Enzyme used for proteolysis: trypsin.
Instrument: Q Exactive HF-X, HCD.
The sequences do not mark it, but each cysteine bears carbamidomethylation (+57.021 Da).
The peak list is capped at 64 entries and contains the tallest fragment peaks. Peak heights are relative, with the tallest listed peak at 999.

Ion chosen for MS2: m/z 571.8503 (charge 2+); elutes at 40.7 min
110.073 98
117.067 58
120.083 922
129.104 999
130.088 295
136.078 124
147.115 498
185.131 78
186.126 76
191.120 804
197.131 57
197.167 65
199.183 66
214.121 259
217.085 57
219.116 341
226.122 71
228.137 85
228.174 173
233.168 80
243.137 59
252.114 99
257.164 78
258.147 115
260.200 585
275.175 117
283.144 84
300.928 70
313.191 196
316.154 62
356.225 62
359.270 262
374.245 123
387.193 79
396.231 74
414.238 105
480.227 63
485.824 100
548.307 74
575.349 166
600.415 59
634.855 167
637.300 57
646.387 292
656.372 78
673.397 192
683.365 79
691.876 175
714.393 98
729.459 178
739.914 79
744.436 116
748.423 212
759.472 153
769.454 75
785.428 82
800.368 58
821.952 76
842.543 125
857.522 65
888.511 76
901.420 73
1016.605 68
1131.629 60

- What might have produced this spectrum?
  GDKLELIVQK
Confidence: confident

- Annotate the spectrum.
  129.104: y1-18, 130.088: y1-17, 147.115: y1, 257.164: y2-18, 258.147: y2-17, 275.175: y2, 283.144: b3-18, 356.225: y6-18^2, 374.245: y3, 396.231: b4-18, 414.238: b4, 485.824: y8^2, 600.415: y5, 656.372: b6, 729.459: y6, 769.454: b7, 842.543: y7
Another precursor seems to contribute: AFINHDKELASEVIK [z=3] - 219.116: b2, 260.200: y2, 359.270: y3, 575.349: y5, 646.387: y6, 759.472: y7, 888.511: y8, 1016.605: y9